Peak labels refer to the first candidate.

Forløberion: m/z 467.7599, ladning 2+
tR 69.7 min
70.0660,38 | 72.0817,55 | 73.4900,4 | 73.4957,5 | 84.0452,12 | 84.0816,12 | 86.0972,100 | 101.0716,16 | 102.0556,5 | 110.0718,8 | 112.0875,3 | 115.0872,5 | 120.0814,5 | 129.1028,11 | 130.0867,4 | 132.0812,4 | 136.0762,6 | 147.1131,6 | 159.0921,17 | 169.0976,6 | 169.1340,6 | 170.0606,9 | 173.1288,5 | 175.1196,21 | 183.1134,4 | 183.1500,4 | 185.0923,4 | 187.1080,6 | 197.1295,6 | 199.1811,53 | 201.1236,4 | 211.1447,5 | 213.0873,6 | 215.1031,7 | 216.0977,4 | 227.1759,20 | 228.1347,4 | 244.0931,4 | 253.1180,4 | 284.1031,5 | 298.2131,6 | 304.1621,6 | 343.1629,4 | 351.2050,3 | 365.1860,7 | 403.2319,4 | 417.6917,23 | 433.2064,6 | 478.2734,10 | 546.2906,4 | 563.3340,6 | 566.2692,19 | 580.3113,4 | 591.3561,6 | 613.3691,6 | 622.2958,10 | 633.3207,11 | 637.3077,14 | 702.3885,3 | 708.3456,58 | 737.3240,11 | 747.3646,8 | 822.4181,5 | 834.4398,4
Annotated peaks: 175.1196 -> y1 +R; 566.2692 -> y5; 637.3077 -> y6 +A; 708.3456 -> y7 +A; 227.1759 -> b2 +LI; 298.2131 -> b3 +A; 199.1811 -> a2; 86.0972 -> imm. L/I; 112.0875 -> imm. R-NH3; 136.0762 -> imm. Y
Candidate: LIAAGGYNR (95%)
Mods: none | Chemical formula: C41H67N13O12 | Mass error: +2.2 ppm | Matched intensity: 40% | Backbone bonds with an ion: 4 of 8 | From protein: Influenza virus NS1A-binding protein homolog (Ivns1abp, Q920Q8) | Position in protein: 370-378 | Taxon: Mus musculus | Measured neutral mass: 933.505 Da

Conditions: Species sampled: Mus musculus. The protease here was trypsin. Spectra were recorded on Q Exactive Plus using HCD fragmentation.